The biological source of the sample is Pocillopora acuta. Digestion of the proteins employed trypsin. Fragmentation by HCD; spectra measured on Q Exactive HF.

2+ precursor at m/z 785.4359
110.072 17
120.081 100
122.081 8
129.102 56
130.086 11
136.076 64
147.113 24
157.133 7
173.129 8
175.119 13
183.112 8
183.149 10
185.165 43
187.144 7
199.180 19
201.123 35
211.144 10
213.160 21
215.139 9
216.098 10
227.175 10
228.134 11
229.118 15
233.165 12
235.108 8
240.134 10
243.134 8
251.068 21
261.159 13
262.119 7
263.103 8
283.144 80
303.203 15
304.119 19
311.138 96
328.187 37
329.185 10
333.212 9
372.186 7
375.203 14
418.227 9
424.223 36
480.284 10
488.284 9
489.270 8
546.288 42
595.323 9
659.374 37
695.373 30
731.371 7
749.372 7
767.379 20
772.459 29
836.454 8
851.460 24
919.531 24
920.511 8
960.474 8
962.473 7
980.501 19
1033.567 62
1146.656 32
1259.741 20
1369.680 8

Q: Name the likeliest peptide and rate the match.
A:
  YFLINFILGADGVK	99%

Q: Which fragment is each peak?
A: 147.113 y(1) | 303.203 y(3) | 418.227 y(4) | 489.270 y(5) | 546.288 y(6) | 659.374 y(7) | 772.459 y(8) | 919.531 y(9) | 1033.567 y(10) | 1146.656 y(11) | 1259.741 y(12) | 311.138 b(2) | 424.223 b(3) | 129.102 y(1)-18 | 130.086 y(1)-17 | 283.144 a(2) | 199.180 int(LI-28) | 227.175 int(LI) | 228.134 int(IN) | 233.165 int(FL-28) | 261.159 int(FL) | 262.119 int(NF) | 375.203 int(INF) | 488.284 int(FLIN) | 120.081 Imm-F | 136.076 Imm-Y
Probable co-eluting peptide: VIDIFDTDGNGEVDFKEFIEGVSQFSVK (4+, m/z 784.39): 213.160 b(2) | 328.187 b(3) | 333.212 y(3) | 480.284 y(4) | 695.373 y(6) | 851.460 y(8) | 980.501 y(9)